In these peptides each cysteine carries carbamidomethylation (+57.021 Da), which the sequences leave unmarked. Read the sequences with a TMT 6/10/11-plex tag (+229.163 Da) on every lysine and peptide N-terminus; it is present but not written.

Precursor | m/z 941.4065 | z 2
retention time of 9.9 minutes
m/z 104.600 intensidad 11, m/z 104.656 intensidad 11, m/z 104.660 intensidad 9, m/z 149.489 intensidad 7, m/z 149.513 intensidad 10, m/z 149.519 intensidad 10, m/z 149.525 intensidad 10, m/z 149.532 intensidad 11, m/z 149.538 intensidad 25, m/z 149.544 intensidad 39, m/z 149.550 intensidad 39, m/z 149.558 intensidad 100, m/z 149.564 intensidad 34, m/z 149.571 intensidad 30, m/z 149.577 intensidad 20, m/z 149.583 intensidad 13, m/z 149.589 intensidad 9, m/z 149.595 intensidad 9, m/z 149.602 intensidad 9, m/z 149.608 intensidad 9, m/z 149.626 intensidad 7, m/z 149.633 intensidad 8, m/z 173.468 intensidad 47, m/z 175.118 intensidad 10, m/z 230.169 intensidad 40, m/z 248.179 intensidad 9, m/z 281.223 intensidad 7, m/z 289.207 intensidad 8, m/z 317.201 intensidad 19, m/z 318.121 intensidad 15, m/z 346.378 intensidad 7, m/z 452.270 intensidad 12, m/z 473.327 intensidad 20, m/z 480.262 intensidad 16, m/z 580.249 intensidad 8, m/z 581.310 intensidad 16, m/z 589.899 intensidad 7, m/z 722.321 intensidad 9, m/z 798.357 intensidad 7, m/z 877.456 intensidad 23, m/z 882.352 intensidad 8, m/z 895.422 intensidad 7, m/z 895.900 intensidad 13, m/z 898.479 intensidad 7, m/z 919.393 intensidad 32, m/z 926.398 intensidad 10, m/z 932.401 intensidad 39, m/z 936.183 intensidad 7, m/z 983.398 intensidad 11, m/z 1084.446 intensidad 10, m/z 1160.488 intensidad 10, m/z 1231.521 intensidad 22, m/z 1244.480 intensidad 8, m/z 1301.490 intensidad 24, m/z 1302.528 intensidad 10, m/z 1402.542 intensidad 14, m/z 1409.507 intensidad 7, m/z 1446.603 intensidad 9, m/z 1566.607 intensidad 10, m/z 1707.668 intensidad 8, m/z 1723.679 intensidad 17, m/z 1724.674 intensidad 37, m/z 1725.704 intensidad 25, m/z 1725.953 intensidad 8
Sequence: SYTGCTTCAAGSTCR
Match confidence: 0.99
Elemental formula: C70[13C]4H121N22[15N]O28S3 | Theoretical neutral mass: 1880.8018 Da | Precursor mass error: -1.8 ppm | Explained intensity: 29% | Protein match: CBM1 domain-containing protein (CTHT_0021880, G0S3N4) | Protein's organism: Chaetomium thermophilum | Precursor neutral mass: 1880.798 Da | Residues the ladder does not order: G11-S12, T13-C14
Ions assigned:
m/z 175.12: y1
m/z 580.25: y5
m/z 722.32: y7
m/z 882.35: y8
m/z 983.40: y9
m/z 1084.45: y10
m/z 1244.48: y11
m/z 1301.49: y12
m/z 1402.54: y13
m/z 317.20: b1
m/z 480.26: b2
m/z 581.31: b3
m/z 798.36: b5
m/z 1160.49: b8
m/z 1231.52: b9
m/z 1446.60: b12
m/z 318.12: y2-NH3
m/z 289.21: a1
m/z 452.27: a2
m/z 932.40: precursor-H2O(2+)
m/z 230.17: intact tag

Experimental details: Species: Thermochaetoides thermophila. Recorded for this sample: strain: CGMCC 3.17990; material: mycelium; medium: CCM medium; time: 3 days growth; temperature: 30, 50 and 55 °C mixed in one TMT set; fraction: 8. Digestion was done with trypsin. Fragmentation by HCD; spectra measured on Q Exactive Plus.